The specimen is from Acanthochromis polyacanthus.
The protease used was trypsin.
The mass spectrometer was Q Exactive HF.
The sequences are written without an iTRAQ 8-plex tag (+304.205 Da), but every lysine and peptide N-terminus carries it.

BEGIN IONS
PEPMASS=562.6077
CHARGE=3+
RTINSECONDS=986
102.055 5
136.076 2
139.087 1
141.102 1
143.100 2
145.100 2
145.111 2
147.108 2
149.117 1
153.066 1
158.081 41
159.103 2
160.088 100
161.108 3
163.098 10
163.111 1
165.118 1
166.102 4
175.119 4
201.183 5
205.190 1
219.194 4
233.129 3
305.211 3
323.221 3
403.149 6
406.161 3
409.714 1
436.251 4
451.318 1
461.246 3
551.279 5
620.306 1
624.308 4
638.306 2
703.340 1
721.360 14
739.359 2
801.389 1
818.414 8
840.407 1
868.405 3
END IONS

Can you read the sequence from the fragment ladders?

The precursor is at m/z 562.6077, its charge is 3+, and its neutral mass is 1684.801 Da.

y ions, from the C-terminus, starting at water plus a proton (19.018):
y1 175.119: +156.101 = R
y? 461.246: +286.127 = a gap of unknown composition
y? 624.308: +163.062 = Y
y? 721.360: +97.052 = P
y? 818.414: +97.054 = P
MH+ exceeds the last y ion by 867.39, corresponding to a gap of unknown composition

Stepping through the b ions from the N-terminus, beginning from a proton (1.007):
b1 436.251: +435.244 = M with the terminal +304.21
b2 551.279: +115.028 = D
b3 638.306: +87.027 = S
b4 739.359: +101.053 = T
b5 868.405: +129.046 = E

These steps get as far as MDSTEPPY<gap 286.127>R, leaving the gaps open.

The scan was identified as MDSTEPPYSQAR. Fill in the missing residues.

286.127: SQA, 286.128 by calculation
Peptide mass: 1684.803 Da (calculated).

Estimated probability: 99%
Explained peaks:
102.055	imm E
136.076	imm Y
175.119	y1
305.211	tag ion
409.714	y7^2
436.251	b1
461.246	y4
551.279	b2
620.306	b3-H2O
624.308	y5
638.306	b3
721.360	y6
739.359	b4
801.389	y7-NH3
818.414	y7
840.407	a5
868.405	b5